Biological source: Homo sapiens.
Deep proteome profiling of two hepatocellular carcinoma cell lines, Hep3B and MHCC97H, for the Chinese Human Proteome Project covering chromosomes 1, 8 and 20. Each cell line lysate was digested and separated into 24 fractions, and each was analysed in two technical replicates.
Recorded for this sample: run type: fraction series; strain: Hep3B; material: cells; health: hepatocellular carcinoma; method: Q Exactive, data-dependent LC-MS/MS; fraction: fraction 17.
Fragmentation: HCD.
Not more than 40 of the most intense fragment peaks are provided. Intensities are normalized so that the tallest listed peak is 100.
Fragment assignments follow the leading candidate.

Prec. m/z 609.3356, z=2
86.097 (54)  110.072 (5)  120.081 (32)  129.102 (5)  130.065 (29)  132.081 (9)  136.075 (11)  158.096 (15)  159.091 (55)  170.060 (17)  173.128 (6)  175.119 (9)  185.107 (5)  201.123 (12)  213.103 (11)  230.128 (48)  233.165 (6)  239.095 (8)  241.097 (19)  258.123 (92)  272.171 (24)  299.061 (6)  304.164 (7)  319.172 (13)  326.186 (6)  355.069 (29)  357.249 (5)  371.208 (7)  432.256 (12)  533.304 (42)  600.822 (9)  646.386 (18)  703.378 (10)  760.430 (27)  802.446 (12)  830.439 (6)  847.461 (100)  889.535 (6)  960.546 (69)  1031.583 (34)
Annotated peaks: 175.119: y1 | 319.172: y3 | 432.256: y4 | 533.304: y5 | 646.386: y6 | 760.430: y7 | 847.461: y8 | 960.546: y9 | 1031.583: y10 | 258.123: b2 | 371.208: b3 | 830.439: y8-NH3 | 230.128: a2 | 600.822: p-NH3++ | 173.128: int. IS-CO | 201.123: int. IS | 86.097: imm. L/I | 159.091: imm. W
What it could be: {"WAISNLTISGR": "99%"}
Mods: none
Molecular formula: C54H88N16O16
Precursor mass error: +0.2 ppm
Intensity explained: 69%
Residues the ladder does not order: S9-G10
Apparently also in the isolation window: VGFIVVSC[Carbamidomethyl]PLK, 2+, precursor 609.85. Ions: 304.164: b3 | 357.249: y3 | 703.378: y6 | 802.446: y7